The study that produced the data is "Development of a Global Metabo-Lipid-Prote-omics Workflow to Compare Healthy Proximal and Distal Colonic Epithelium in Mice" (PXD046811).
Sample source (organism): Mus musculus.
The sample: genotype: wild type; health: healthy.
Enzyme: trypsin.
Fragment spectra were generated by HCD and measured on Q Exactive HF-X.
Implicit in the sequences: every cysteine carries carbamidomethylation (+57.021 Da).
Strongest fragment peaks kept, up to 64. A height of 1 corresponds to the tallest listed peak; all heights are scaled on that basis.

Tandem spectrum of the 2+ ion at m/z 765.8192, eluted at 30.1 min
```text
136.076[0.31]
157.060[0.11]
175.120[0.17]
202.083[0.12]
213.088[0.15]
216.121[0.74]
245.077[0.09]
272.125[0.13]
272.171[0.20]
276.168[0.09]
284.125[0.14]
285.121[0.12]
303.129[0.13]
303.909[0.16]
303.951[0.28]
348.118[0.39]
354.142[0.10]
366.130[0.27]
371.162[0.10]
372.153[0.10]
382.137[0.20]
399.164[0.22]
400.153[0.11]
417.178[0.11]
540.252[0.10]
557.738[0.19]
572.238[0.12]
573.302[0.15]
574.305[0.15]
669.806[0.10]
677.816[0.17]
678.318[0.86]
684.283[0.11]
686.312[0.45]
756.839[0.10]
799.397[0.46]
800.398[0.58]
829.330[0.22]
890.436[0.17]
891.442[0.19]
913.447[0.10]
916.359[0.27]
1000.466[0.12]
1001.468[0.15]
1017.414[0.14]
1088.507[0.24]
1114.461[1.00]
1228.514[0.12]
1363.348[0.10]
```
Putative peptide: SGGTNPTSSDSYSDR
P(correct): 99%
Elemental formula: C59H91N19O29 | Theoretical neutral mass: 1529.6230 Da | Error: +0.5 ppm | Species: Mus musculus | Precursor neutral mass: 1529.624 Da | Cleavage: one end was not made by the enzyme | Residues whose order the peaks leave open: S1-G3, S9-S11, Y12-D14
Peak identities:
mz,ion
136.076,imm(Y)
175.120,y1
202.083,b3
285.121,b4-H2O
303.129,b4
348.118,internal DSY-H2O
366.130,internal DSY
399.164,b5-H2O
400.153,b5-NH3
417.178,b5
540.252,y4
557.738,y10 2+
684.283,b8-H2O
829.330,y7
916.359,y8
1017.414,y9
1114.461,y10
1228.514,y11